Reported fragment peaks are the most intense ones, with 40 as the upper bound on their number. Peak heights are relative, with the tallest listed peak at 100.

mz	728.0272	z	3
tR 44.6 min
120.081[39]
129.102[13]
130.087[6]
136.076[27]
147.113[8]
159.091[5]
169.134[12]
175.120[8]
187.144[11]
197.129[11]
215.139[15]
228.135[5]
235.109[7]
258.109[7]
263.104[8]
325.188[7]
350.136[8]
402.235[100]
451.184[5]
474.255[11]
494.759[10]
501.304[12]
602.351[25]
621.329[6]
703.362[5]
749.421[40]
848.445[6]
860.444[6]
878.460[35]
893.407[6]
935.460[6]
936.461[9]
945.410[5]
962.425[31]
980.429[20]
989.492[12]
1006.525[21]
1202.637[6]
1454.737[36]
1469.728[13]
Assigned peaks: no ion series assigned
Proposed peptide: unknown

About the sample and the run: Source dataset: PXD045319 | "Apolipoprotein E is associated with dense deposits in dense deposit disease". Species: Homo sapiens. The sample: material: laser-microdissected glomeruli (FFPE kidney biopsy). The protease used was trypsin.